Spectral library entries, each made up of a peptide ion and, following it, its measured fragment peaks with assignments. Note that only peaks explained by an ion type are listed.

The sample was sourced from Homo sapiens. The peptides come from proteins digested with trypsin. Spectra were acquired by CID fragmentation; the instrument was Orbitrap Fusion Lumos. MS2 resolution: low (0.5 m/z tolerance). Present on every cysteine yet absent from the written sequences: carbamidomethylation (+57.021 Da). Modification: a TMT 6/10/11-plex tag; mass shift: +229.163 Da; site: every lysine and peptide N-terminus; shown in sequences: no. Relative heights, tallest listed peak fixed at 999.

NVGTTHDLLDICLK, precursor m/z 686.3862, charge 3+
Masse 376.33, Int. 113 y1; Masse 377.23, Int. 15 y1 isotope; Masse 420.40, Int. 26 b6++; Masse 477.90, Int. 435 b7++; Masse 489.39, Int. 127 y2; Masse 490.50, Int. 19 y2 isotope;
Masse 534.50, Int. 408 b8++; Masse 590.97, Int. 230 b9++; Masse 601.42, Int. 21 b4; Masse 648.54, Int. 999 b10++; Masse 674.48, Int. 20 a5; Masse 702.38, Int. 37 b5;
Masse 705.11, Int. 121 b11++; Masse 762.45, Int. 161 y4; Masse 763.43, Int. 39 y4 isotope; Masse 785.10, Int. 167 b12++; Masse 841.71, Int. 83 b13++; Masse 877.53, Int. 218 y5;
Masse 878.63, Int. 63 y5 isotope; Masse 990.70, Int. 84 y6; Masse 991.76, Int. 29 y6 isotope; Masse 1103.71, Int. 23 y7; Masse 1104.77, Int. 10 y7 isotope
Chance of being right: 99%

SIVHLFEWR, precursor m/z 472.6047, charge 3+
Masse 333.79, Int. 999 b4++; Masse 361.17, Int. 345 y2; Masse 362.24, Int. 35 y2 isotope; Masse 375.96, Int. 74 y5++; Masse 390.33, Int. 340 b5++; Masse 430.25, Int. 78 b2;
Masse 431.25, Int. 10 b2 isotope; Masse 444.31, Int. 173 y6++; Masse 463.77, Int. 86 b6++; Masse 466.66, Int. 94 precursor-H2O+++; Masse 490.18, Int. 102 y3; Masse 491.16, Int. 16 y3 isotope;
Masse 501.34, Int. 28 a3; Masse 528.33, Int. 427 b7++; Masse 529.33, Int. 685 b3; Masse 530.38, Int. 59 b3 isotope; Masse 637.27, Int. 575 y4; Masse 638.32, Int. 127 y4 isotope;
Masse 666.42, Int. 162 b4; Masse 667.41, Int. 30 b4 isotope; Masse 750.38, Int. 399 y5; Masse 751.39, Int. 79 y5 isotope; Masse 887.39, Int. 22 y6
Chance of being right: 99%